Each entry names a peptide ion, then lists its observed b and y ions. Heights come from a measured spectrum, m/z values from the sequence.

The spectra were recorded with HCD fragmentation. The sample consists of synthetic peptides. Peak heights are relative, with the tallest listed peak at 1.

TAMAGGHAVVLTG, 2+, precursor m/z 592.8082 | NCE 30
```text
173.0921; 0.690 (b2)
177.0870; 0.940 (y2)
290.1711; 0.140 (y3)
304.1326; 0.130 (b3)
375.1697; 0.050 (b4)
398.6922; 0.100 (b9 2+)
448.2263; 0.100 (b10 2+)
626.2715; 0.110 (b7)
697.3086; 0.190 (b8)
796.3770; 0.580 (b9)
810.4468; 0.060 (y9)
881.4839; 0.070 (y10)
895.4454; 1.000 (b10)
1008.5295; 0.520 (b11)
1012.5244; 0.110 (y11)
```

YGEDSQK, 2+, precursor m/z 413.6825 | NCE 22
```text
147.1128; 0.060 (y1)
221.0921; 0.240 (b2)
350.1347; 0.050 (b3)
362.2034; 0.090 (y3)
465.1616; 0.050 (b4)
477.2303; 0.150 (y4)
606.2729; 0.320 (y5)
663.2944; 1.000 (y6)
680.2522; 0.020 (b6)
```

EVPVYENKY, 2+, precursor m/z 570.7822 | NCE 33
```text
182.0812; 0.390 (y1)
229.1183; 0.200 (b2)
310.1761; 0.190 (y2)
326.1711; 0.030 (b3)
424.2191; 0.270 (y3)
456.7267; 1.000 (y7 2+)
553.2617; 0.190 (y4)
716.3250; 0.850 (y5)
815.3934; 0.250 (y6)
912.4462; 0.410 (y7)
```

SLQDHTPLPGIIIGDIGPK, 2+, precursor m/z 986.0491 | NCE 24
```text
147.1128; 0.020 (y1)
244.1656; 0.080 (y2)
301.1870; 0.150 (y3)
414.2711; 0.300 (y4)
444.2089; 0.010 (b4)
529.2980; 0.020 (y5)
581.2678; 0.210 (b5)
586.3195; 0.100 (y6)
682.3155; 1.000 (b6)
695.9188; 0.010 (y14 2+)
699.4036; 0.070 (y7)
764.4483; 0.180 (y15 2+)
812.4876; 0.090 (y8)
821.9618; 0.070 (y16 2+)
864.4700; 0.030 (b17 2+)
885.9911; 0.080 (y17 2+)
892.4523; 0.290 (b8)
982.5931; 0.020 (y10)
1079.6459; 0.340 (y11)
1159.6106; 0.050 (b11)
1192.7300; 0.020 (y12)
1272.6947; 0.050 (b12)
1289.7827; 0.860 (y13)
1385.7787; 0.030 (b13)
1390.8304; 0.160 (y14)
1527.8893; 0.020 (y15)
1557.8271; 0.100 (b15)
1642.9163; 0.010 (y16)
1670.9113; 0.040 (b16)
1727.9326; 0.020 (b17)
```

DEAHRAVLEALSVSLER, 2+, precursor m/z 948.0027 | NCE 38
```text
175.1190; 0.930 (y1)
245.0768; 0.180 (b2)
304.1616; 0.030 (y2)
417.2456; 0.040 (y3)
446.7354; 0.050 (b8 2+)
453.1729; 0.190 (b4)
504.2776; 0.110 (y4)
511.2567; 0.340 (b9 2+)
546.7753; 0.570 (b10 2+)
609.2739; 0.150 (b5)
646.8333; 0.200 (b12 2+)
680.3110; 0.050 (b6)
690.3781; 0.170 (y6)
721.9199; 0.140 (y13 2+)
779.3795; 0.120 (b7)
790.4493; 0.120 (y14 2+)
803.4622; 0.100 (y7)
825.9680; 0.630 (y15 2+)
874.4993; 0.390 (y8)
890.4892; 1.000 (y16 2+)
892.4636; 0.090 (b8)
1003.5419; 0.280 (y9)
1021.5061; 0.200 (b9)
1092.5432; 0.160 (b10)
1116.6259; 0.430 (y10)
1205.6273; 0.040 (b11)
1215.6943; 0.250 (y11)
1286.7314; 0.520 (y12)
1292.6593; 0.050 (b12)
```